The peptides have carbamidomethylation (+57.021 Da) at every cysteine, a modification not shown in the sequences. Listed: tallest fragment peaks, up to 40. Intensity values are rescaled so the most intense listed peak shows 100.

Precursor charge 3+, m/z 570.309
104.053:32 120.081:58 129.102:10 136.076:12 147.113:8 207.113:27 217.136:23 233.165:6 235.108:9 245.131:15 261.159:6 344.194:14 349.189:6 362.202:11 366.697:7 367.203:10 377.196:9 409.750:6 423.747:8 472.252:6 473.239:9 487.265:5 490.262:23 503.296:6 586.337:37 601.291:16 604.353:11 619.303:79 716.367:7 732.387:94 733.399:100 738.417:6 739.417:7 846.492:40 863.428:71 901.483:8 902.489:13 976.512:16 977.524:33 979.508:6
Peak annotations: 104.053 (immonium M) | 129.102 (y1-H2O) | 136.076 (immonium Y) | 147.113 (y1) | 367.203 (y7^2) | 423.747 (y8^2) | 716.367 (y7-NH3) | 733.399 (y7) | 846.492 (y8) | 863.428 (b7) | 976.512 (b8)
Hits:
* VLSYVDWIKGVMNGK [0.60]
Measured neutral mass: 1707.905 Da

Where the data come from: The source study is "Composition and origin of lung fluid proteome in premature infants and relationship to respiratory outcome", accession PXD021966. Taxonomy: Homo sapiens. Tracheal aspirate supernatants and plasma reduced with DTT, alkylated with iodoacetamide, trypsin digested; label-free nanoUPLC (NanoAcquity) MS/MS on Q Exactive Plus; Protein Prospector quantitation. Conditions of this sample: material: tracheal aspirate; clinical group: intubated premature infant with lung injury. Digest: trypsin. Frag. method: HCD.